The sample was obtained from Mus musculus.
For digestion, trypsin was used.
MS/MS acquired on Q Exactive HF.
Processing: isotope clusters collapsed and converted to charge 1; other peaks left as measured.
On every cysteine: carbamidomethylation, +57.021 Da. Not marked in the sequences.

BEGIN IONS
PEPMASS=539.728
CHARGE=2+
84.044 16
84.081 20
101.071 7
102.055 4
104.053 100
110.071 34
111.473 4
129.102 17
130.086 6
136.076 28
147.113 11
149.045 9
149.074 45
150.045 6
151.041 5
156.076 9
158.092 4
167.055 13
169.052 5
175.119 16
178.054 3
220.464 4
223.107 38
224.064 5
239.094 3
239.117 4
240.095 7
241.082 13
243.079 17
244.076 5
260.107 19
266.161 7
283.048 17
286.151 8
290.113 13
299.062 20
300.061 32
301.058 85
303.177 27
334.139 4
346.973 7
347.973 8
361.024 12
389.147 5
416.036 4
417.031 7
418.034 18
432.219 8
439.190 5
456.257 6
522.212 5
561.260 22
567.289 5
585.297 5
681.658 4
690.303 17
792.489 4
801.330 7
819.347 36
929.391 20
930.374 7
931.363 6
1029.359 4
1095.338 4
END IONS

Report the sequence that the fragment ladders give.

The precursor at m/z 539.728 with charge 2+ has a neutral mass of 1077.441 Da.

y fragments, read from the C-terminus, starting with one water and one proton (19.018):
y1 175.119: +156.101 = R
y2 303.177: +128.058 = Q
y3 432.219: +129.042 = E
y4 561.260: +129.041 = E
y5 690.303: +129.043 = E
y6 819.347: +129.044 = E
Interval from the last y ion to the full peptide (MH+): 259.10 = a gap (could be C(+57.02) + V, or M + Q, in either order)

Take a proton (1.007) as the start and read the b series from the N-terminus:
b2 260.107: +259.100 = a gap (could be C(+57.02) + V, or M + Q, in either order)
b3 389.147: +129.040 = E

Putting the steps together: (259.100 Da)EEEEQR. This is not a full sequence.

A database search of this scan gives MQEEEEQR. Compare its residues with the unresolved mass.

MQ accounts for the 259.100 gap (calc. 259.099).
Its calculated mass is 1077.440 Da, and the precursor gives 1077.441.

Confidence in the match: 99%
Ions assigned:
104.05 → imm. M
819.35 → y6
303.18 → y2
561.26 → y4
929.39 → y7-18
260.11 → b2
690.30 → y5
243.08 → b2-17
84.04 → imm. E-18
175.12 → y1
432.22 → y3
286.15 → y2-17
930.37 → y7-17
101.07 → imm. Q
801.33 → y6-18
389.15 → b3
158.09 → y1-17
102.06 → imm. E